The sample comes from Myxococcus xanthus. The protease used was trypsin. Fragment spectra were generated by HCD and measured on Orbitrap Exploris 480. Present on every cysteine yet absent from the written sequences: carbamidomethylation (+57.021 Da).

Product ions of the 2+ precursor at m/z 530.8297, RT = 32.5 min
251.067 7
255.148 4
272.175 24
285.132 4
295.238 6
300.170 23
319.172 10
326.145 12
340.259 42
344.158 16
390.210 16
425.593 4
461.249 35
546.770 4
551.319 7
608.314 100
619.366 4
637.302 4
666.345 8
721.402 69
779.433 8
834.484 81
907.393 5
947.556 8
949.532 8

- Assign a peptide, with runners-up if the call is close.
  LLLLFAAGSR
How sure: near certain, 99%
Alternative assignments: none found

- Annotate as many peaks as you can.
  608.314 = y6, 834.484 = y8, 721.402 = y7, 340.259 = b3, 461.249 = y5, 390.210 = y4, 319.172 = y3

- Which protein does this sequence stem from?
  Cytochrome (BHS09_36550, A0AAE6KW12), residues 336 to 345; number of other genes with the same peptide: 1.

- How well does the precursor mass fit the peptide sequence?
  A theoretical m/z of 530.8293 puts the error at +0.7 ppm.

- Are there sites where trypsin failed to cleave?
  No site was missed.

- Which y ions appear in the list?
  y3, y4, y5, y6, y7 and y8.